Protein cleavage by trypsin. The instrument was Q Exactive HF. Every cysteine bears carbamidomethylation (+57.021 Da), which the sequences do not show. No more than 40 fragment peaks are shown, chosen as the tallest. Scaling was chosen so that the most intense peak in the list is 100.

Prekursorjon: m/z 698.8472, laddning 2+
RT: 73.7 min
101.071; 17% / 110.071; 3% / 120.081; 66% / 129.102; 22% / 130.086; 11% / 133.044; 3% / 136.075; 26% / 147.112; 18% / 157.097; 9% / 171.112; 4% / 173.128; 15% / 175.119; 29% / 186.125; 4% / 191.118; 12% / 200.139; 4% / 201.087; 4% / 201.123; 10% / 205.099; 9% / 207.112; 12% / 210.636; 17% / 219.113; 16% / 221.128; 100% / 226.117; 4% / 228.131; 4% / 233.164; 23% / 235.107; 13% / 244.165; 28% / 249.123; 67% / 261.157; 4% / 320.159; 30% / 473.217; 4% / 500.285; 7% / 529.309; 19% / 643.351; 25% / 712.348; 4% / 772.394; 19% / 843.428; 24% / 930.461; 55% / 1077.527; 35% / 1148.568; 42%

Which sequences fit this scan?
TFAFSAENPTGVR, 0.99

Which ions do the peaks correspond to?
120.081 = imm(F); 129.102 = internal GV-CO; 157.097 = internal GV; 175.119 = y(1); 191.118 = internal FA-CO; 201.087 = internal AE; 207.112 = internal FS-CO; 219.113 = internal FA; 221.128 = a(2); 235.107 = internal FS; 249.123 = b(2); 320.159 = b(3); 529.309 = y(5); 643.351 = y(6); 772.394 = y(7); 843.428 = y(8); 930.461 = y(9); 1077.527 = y(10); 1148.568 = y(11)

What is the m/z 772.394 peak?
Ion y(7) is the peak at m/z 772.394: the last 7 residues (ENPTGVR), charge 1+.

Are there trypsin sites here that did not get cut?
Count: 0.